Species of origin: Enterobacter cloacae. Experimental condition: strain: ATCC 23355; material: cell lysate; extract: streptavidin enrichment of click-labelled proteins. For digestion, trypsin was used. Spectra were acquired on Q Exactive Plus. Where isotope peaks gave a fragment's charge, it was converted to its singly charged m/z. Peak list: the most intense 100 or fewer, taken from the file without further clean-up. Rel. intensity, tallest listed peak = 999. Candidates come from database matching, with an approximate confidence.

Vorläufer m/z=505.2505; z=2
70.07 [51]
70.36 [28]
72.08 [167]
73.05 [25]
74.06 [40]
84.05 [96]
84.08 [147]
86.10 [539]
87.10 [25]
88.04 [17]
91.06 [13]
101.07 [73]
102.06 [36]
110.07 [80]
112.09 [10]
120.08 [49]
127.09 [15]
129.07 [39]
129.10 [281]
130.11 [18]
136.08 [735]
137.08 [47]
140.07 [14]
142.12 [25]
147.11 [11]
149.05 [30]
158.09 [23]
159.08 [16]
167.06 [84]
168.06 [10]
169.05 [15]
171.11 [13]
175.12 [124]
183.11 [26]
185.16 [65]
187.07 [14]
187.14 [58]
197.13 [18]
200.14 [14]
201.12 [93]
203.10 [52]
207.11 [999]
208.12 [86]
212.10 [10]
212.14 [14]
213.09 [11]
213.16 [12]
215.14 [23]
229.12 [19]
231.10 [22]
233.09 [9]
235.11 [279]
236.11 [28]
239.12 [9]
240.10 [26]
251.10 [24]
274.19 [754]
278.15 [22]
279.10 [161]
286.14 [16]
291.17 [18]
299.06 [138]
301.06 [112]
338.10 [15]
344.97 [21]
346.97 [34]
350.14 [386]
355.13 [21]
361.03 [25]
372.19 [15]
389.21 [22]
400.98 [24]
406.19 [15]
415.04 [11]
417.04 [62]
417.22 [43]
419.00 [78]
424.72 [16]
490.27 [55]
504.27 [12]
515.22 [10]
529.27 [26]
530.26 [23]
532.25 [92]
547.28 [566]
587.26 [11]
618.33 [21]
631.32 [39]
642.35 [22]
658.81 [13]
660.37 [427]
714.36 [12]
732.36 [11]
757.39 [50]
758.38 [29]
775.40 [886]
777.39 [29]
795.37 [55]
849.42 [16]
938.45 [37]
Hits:
- AYDLGTDVR (prob. 0.99)
Calculated mass: 1008.4876 Da; Explained intensity: 73%; Backbone bonds with an ion: 8 of 8; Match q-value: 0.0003; Observed mass: 1008.486 Da; Residues whose order the peaks leave open: none
What each peak is:
m/z 72.08: imm(V)
m/z 74.06: imm(T)
m/z 86.10: imm(L/I)
m/z 87.10: imm(L/I) isotope
m/z 88.04: imm(D)
m/z 112.09: imm(R-NH3)
m/z 136.08: imm(Y)
m/z 137.08: imm(Y) isotope
m/z 158.09: y1-NH3
m/z 159.08: int GT
m/z 171.11: int LG
m/z 175.12: y1
m/z 201.12: int DL-CO
m/z 207.11: a2
m/z 208.12: a2 isotope
m/z 229.12: int DL
m/z 235.11: b2
m/z 236.11: b2 isotope
m/z 251.10: int YD-CO
m/z 274.19: y2
m/z 279.10: int YD
m/z 286.14: int DLG
m/z 350.14: b3
m/z 372.19: y3-NH3
m/z 389.21: y3
m/z 490.27: y4
m/z 529.27: y5-H2O
m/z 530.26: y5-NH3
m/z 547.28: y5
m/z 642.35: y6-H2O
m/z 660.37: y6
m/z 757.39: y7-H2O
m/z 775.40: y7
m/z 938.45: y8